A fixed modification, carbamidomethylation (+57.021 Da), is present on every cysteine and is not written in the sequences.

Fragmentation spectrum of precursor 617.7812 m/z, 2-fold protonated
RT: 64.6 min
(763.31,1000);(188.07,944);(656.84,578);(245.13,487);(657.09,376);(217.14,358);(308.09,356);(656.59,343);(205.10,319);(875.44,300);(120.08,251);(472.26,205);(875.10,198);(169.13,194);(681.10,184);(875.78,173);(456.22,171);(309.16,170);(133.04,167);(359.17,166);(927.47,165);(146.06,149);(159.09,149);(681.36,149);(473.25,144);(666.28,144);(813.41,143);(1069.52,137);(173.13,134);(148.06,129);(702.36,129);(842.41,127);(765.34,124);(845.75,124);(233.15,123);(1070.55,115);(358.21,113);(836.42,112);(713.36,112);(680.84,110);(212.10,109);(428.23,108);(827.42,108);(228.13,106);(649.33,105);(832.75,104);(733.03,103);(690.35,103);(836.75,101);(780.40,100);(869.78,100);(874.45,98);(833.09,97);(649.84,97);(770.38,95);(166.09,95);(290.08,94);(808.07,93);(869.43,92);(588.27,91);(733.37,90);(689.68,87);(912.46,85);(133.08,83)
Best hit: LMLNPPNFCE 99%
Matched intensity: 34%; Protein: Antileukoproteinase (SLPI, P03973); Residues: 97-106; Precursor neutral mass: 1233.548 Da
Fragment annotation:
(763.31,1000) (y6);(188.07,944) (?);(656.84,578) (?);(245.13,487) (b2);(657.09,376) (?);(217.14,358) (a2);(308.09,356) (y2);(656.59,343) (?);(205.10,319) (?);(875.44,300) (?);(120.08,251) (imm F);(472.26,205) (b4);(875.10,198) (?);(169.13,194) (?);(681.10,184) (?);(875.78,173) (?);(456.22,171) (internal MLNP);(309.16,170) (internal NPP);(133.04,167) (imm C(cam));(359.17,166) (internal MLN);(927.47,165) (b8);(146.06,149) (?);(159.09,149) (?);(681.36,149) (?);(473.25,144) (?);(666.28,144) (?);(813.41,143) (?);(1069.52,137) (?);(173.13,134) (?);(148.06,129) (y1);(702.36,129) (?);(842.41,127) (?);(765.34,124) (?);(845.75,124) (?);(233.15,123) (?);(1070.55,115) (?);(358.21,113) (b3);(836.42,112) (?);(713.36,112) (?);(680.84,110) (?);(212.10,109) (?);(428.23,108) (?);(827.42,108) (?);(228.13,106) (?);(649.33,105) (b6-NH3);(832.75,104) (?);(733.03,103) (?);(690.35,103) (?);(836.75,101) (?);(780.40,100) (b7);(869.78,100) (?);(874.45,98) (?);(833.09,97) (?);(649.84,97) (?);(770.38,95) (?);(166.09,95) (?);(290.08,94) (y2-H2O);(808.07,93) (?);(869.43,92) (?);(588.27,91) (?);(733.37,90) (?);(689.68,87) (?);(912.46,85) (?);(133.08,83) (?)

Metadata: Taxon: Homo sapiens. Sample details: material: tear fluid; extract: endogenous peptides (10 kDa filtrate). Which protease was used? None; the peptides were measured undigested. Fragmentation was carried out by HCD, with Orbitrap Eclipse as the instrument.